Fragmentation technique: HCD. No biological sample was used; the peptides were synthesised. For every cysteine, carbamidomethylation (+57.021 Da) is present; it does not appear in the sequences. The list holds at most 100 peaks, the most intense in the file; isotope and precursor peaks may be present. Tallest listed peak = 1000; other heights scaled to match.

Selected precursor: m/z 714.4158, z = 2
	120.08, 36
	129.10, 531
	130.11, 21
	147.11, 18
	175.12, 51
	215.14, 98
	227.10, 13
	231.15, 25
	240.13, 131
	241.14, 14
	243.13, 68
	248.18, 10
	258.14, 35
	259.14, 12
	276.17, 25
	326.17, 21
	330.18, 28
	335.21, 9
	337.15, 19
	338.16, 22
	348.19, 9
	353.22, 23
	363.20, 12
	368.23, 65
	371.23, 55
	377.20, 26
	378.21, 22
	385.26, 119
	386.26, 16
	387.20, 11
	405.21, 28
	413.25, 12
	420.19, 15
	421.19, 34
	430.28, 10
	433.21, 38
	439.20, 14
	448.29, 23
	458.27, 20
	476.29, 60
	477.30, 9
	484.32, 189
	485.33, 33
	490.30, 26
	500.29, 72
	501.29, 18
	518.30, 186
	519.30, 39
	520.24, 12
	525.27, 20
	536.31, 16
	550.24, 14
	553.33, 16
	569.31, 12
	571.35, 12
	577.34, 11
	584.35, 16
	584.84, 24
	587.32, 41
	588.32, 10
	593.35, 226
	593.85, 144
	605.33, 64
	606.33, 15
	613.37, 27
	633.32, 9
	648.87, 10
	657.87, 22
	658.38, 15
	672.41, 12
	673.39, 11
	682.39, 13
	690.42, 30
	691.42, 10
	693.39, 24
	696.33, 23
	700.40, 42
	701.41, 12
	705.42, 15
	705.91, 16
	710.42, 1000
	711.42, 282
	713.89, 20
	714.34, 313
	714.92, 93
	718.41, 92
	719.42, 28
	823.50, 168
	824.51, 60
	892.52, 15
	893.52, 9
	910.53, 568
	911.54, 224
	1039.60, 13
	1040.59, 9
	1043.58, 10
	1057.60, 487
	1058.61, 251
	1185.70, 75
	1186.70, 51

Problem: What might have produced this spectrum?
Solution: LEKFSLPEVPLR
How sure: secure

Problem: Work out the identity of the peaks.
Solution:
175.12,y1
385.26,y3
484.32,y4
613.37,y5
710.42,y6
823.50,y7
910.53,y8
1057.60,y9
1185.70,y10
593.35,y10²⁺
657.87,y11²⁺
243.13,b2
371.23,b3
518.30,b4
605.33,b5
718.41,b6
1043.58,b9
368.23,y3-NH3
693.39,y6-NH3
892.52,y8-H2O
1039.60,y9-H2O
1040.59,y9-NH3
584.35,y10-H2O²⁺
584.84,y10-NH3²⁺
648.87,y11-H2O²⁺
353.22,b3-H2O
500.29,b4-H2O
587.32,b5-H2O
700.40,b6-H2O
215.14,a2
490.30,a4
577.34,a5
690.42,a6
705.42,parent-H2O²⁺
227.10,internal PE
248.18,internal KF-CO
276.17,internal KF
326.17,internal PEV
330.18,internal FSL-H2O
348.19,internal FSL
363.20,internal KFS
387.20,internal EKF-H2O
405.21,internal EKF
476.29,internal KFSL
536.31,internal PEVPL
120.08,imm F
386.26,y3+i
485.33,y4+i
501.29,b4-H2O+i
519.30,b4+i
588.32,b5-H2O+i
593.85,y10²⁺+i
606.33,b5+i
658.38,y11²⁺+i
691.42,a6+i
701.41,b6-H2O+i
705.91,parent-H2O²⁺+i
711.42,y6+i
719.42,b6+i
824.51,y7+i
893.52,y8-H2O+i
911.54,y8+i
1058.61,y9+i
1186.70,y10+i

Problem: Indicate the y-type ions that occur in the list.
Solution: y1, y3, y4, y5, y6, y7, y8, y9, y10 and y11.

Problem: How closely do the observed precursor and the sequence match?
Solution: The deviation from the calculated m/z of 714.4165 is -0.9 ppm.

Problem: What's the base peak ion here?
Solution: For m/z 710.42, the assignment is y6: the last 6 residues (PEVPLR), charge 1+.